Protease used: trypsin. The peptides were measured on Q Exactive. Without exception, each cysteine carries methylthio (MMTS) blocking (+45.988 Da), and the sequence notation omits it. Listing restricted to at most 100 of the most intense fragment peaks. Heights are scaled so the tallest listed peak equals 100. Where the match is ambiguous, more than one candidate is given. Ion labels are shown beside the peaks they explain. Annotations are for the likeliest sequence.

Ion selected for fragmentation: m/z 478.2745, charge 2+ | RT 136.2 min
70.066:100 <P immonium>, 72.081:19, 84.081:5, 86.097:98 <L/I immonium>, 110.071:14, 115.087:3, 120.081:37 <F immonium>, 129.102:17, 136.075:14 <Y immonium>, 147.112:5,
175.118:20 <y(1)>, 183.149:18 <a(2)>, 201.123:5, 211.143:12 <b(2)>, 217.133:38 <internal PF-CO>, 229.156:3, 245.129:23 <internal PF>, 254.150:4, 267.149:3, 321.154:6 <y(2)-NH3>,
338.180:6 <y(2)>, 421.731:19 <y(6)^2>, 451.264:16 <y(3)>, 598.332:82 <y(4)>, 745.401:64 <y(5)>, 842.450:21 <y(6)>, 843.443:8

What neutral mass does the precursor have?
Taking the proton mass 1.00728 off the m/z and then multiplying by 2 gives 954.534 Da.

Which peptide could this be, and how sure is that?
LPFFIYR
Conf.: 0.99

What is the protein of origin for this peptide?
DNA mismatch repair protein MLH1 (MLH1, P38920), residues 666 to 672.